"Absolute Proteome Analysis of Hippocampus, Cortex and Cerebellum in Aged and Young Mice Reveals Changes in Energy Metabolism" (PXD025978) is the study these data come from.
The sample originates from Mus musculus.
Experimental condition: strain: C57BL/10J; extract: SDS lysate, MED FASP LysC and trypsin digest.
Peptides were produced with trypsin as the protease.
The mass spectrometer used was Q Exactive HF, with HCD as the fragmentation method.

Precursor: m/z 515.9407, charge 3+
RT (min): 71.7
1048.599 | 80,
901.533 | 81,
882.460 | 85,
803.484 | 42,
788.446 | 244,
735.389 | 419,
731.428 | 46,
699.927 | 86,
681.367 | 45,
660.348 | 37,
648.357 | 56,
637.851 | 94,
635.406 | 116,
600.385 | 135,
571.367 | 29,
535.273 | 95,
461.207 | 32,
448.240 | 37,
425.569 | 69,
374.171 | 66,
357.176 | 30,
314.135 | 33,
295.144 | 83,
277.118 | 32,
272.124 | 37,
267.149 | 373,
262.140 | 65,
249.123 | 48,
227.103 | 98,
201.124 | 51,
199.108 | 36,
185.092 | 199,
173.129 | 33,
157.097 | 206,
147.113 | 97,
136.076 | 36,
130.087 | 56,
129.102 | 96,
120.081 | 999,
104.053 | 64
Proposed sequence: SPSPEFIGMPRISK
Posterior probability: 99%
PTMs: none
Elemental formula: C69H112N18O20S
Monoisotopic mass: 1544.8021 Da
Precursor mass error: -1.2 ppm
Protein: Glutamate carboxypeptidase 2 (Folh1, O35409)
Position in protein: 503-516
Protein's organism: Mus musculus
Precursor neutral mass: 1544.800 Da
Order not fixed by the main ion series: S1-P2, P4-E5, P10-S13
Matched peaks: {"M immonium": 104.053, "F immonium": 120.081, "y1-H2O": 129.102, "y1-NH3": 130.087, "y1": 147.113, "a2": 157.097, "IS-CO internal": 173.129, "b2": 185.092, "PE-CO internal": 199.108, "IS internal": 201.124, "PE internal": 227.103, "EF-CO internal": 249.123, "b3": 272.124, "EF internal": 277.118, "SPE internal": 314.135, "PEF internal": 374.171, "y11³⁺": 425.569, "SPEF internal": 461.207, "y5": 600.385, "y11²⁺": 637.851, "y12²⁺": 681.367, "y6": 731.428, "y7": 788.446, "y8": 901.533, "y9": 1048.599}
Probable second peptide in the scan: FFSLSSVDK (2+), giving y2 262.140, b2 295.144, y4 448.240, y5 535.273, y6 648.357, y7 735.389, y8 882.460